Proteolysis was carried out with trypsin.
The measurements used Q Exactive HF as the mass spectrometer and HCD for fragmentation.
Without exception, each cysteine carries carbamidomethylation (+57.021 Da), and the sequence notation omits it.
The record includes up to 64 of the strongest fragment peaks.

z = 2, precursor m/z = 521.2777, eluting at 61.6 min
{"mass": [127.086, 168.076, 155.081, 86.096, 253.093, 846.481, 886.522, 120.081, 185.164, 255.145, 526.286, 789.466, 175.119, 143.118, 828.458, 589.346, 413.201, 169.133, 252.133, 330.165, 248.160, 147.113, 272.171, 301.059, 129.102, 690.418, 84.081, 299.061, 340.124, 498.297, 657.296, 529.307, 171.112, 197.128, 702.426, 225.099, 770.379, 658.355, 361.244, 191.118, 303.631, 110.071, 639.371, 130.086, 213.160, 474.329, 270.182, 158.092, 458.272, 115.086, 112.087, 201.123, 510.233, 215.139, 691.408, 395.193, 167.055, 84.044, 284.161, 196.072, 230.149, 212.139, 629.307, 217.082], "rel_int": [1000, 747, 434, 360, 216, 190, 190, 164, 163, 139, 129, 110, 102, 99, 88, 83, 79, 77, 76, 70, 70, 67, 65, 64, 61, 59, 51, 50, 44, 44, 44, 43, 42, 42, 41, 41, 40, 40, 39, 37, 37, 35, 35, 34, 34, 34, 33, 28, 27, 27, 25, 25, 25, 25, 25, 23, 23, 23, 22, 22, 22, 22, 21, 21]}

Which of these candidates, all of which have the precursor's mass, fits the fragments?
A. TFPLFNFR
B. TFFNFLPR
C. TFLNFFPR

It's B: TFFNFLPR. A count of matched b and y ions gives 1 for A, 5 for B and 3 for C.

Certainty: high
Labelled peaks: imm. L/I 86.10, imm. R-NH3 112.09, imm. F 120.08, y1-NH3 158.09, y1 175.12, y2-NH3 255.15, y2 272.17, b4 510.23, a5 629.31, b5 657.30, b6 770.38